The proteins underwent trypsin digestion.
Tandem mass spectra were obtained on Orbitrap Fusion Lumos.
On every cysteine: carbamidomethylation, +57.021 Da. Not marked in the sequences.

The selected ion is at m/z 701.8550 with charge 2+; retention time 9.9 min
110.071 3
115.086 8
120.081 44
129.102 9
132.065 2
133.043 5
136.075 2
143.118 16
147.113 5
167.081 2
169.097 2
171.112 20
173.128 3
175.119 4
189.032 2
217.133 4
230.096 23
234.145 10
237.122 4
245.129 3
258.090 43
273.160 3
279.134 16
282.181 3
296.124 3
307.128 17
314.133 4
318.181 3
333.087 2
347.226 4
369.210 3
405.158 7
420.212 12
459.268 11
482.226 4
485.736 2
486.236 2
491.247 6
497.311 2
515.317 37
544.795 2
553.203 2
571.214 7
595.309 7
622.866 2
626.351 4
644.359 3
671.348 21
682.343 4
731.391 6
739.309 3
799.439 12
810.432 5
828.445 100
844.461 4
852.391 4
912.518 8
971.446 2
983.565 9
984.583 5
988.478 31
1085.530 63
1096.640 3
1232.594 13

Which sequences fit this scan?
AVFPCPSEPALSK (0.99)

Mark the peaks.
120.081: Imm-F, 129.102: y1-H2O, 133.043: Imm-C(cam), 143.118: a2, 147.113: y1, 169.097: int. PA, 171.112: b2, 217.133: int. FP-CO, 230.096: int. PC-CO, 234.145: y2, 245.129: int. FP, 258.090: int. PC, 282.181: int. PAL, 296.124: int. PSE-H2O, 314.133: int. PSE, 318.181: b3, 347.226: y3, 369.210: int. PALS, 405.158: int. FPC, 482.226: int. PSEPA, 485.736: y9-H2O^2, 486.236: y9-H2O^2 isotope, 497.311: y5-H2O, 515.317: y5, 571.214: int. PCPSE, 595.309: int. PSEPAL, 626.351: y6-H2O, 644.359: y6, 731.391: y7, 810.432: y8-H2O, 828.445: y8, 971.446: y9-NH3, 988.478: y9, 1085.530: y10, 1232.594: y11

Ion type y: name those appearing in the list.
y1, y2, y3, y5, y6, y7, y8, y9, y10 and y11.

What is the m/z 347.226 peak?
At m/z 347.226 the ion is y3, which denotes the last 3 residues (LSK), charge 1+.

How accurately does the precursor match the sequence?
Using the theoretical m/z of 701.8554, one obtains an error of -0.6 ppm.

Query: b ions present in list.
b2 and b3.